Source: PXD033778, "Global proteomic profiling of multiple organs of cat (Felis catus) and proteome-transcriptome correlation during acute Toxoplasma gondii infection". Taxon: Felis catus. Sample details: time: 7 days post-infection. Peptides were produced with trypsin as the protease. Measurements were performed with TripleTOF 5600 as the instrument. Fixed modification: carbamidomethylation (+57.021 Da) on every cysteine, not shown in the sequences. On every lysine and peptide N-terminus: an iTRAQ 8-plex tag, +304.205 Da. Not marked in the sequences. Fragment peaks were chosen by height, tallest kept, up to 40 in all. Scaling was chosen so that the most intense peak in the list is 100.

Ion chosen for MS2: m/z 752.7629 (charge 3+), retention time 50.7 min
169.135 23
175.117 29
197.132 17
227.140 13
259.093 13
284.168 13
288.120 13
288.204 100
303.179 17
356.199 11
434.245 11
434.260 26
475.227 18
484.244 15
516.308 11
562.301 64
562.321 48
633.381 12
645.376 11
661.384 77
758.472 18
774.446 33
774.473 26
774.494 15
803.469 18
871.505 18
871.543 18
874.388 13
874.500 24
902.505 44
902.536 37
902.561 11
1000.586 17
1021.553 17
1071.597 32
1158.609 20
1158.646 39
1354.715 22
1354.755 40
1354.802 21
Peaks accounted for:
- y1, 175.117
- y2, 288.204
- y4, 516.308
- y7, 871.543
- y8, 1000.586
- y9, 1071.597
- y10, 1158.646
- y12, 1354.755
- b1, 434.260
- b2, 562.321
- b3, 661.384
- b4, 774.473
- b5, 902.536
- a3, 633.381
- int PV-CO, 169.135
- int PV, 197.132
- int SAE, 288.120
- int PVSAE, 484.244
Rank 1: EQVLQPVSAELLELDIR, 99%
Precursor error: -0.5 ppm
Share of listed intensity explained: 57%
Bond coverage: 12 of 16
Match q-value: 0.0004
Source protein: Guanine nucleotide-binding protein-like 1 (GNL1, A0ABI7ZV55)
Residues: 102-118
Protein's organism: Felis catus